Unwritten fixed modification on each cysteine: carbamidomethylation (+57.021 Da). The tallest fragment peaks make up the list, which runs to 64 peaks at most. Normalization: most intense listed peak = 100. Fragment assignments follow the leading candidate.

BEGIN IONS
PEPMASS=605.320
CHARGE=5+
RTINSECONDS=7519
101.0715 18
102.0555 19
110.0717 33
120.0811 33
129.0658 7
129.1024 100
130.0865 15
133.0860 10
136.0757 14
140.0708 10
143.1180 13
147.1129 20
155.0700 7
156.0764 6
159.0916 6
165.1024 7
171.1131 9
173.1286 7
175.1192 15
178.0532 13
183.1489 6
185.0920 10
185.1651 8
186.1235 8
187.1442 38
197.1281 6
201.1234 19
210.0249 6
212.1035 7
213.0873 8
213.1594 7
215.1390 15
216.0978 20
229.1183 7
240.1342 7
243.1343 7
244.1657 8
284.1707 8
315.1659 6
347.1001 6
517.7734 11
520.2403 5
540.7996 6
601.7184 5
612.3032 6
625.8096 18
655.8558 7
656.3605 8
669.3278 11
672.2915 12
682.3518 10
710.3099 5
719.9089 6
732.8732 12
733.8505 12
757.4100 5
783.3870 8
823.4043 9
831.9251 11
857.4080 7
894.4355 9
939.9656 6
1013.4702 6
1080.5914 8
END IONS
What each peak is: y1 147.1129, y2 284.1707, y6 672.2915, y8 857.4080, y12++ 655.8558, y13++ 719.9089, y1-H2O 129.1024, y1-NH3 130.0865, b2-H2O 212.1035, b2-NH3 213.0873, b9-H2O++ 520.2403, b11-H2O++ 612.3032, b12-H2O++ 669.3278, b13-H2O++ 733.8505, b14-H2O++ 783.3870, a1 101.0715, p-NH3^5 601.7184, E immonium 102.0555, H immonium 110.0717, y12++ 13C 656.3605
Assignment: QTLENERGELANEVKVLLQGKGDSEHK at M+1 (prob. 60%)
Observed mass: 3021.564 Da (M+1 peak)

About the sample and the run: In terms of species, the sample is from Homo sapiens. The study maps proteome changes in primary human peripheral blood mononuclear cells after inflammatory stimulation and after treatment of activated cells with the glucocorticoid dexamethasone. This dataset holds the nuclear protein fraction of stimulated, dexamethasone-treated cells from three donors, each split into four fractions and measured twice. Sample conditions: material: peripheral blood mononuclear cells; treatment: inflammatory stimulation plus dexamethasone; extract: nuclear proteins; method: Q Exactive LC-MS/MS. Enzyme: trypsin. Note that fragmentation was by HCD.